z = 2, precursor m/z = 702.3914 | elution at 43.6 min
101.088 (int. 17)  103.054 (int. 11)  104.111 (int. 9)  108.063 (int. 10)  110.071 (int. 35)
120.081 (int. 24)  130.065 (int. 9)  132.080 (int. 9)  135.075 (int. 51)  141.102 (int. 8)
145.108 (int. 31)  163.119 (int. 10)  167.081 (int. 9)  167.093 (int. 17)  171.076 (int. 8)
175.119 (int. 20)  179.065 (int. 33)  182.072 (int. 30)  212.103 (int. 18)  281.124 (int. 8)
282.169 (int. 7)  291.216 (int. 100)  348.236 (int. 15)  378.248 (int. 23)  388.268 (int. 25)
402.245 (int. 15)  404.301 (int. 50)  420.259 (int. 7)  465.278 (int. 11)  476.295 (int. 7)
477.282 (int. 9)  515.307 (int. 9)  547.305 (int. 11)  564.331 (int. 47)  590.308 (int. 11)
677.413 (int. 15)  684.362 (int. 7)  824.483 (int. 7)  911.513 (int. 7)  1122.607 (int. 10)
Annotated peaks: 291.216 y1 +K(itraq4) | 404.301 y2 +L | 564.331 y3 +C(cam) | 677.413 y4 +I | 824.483 y5 +F | 911.513 y6 +S | 1122.607 y8 +PN | 282.169 b1 +(itraq4)-H | 547.305 y3-17 | 465.278 a3 | 212.103 PN internal | 110.071 immonium H | 120.081 immonium F | 145.108 intact tag
Candidate peptides: {"(itraq4)-HPNSFIC(cam)LK(itraq4)": 0.99}
Molecular formula: C58[13C]6H102N16[15N]2O15S
Monoisotopic mass: 1402.7635 Da
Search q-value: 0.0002
Source protein: Mimecan (OGN, P20774)
Residues: 282-290
Taxon: Homo sapiens

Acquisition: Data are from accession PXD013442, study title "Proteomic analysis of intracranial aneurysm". Source species: Homo sapiens. Experimental condition: material: brain vessel tissue; groups in itraq mix: control and three intracranial aneurysm subgroups (pooled). The protease used was trypsin. Measured on LTQ Orbitrap (HCD).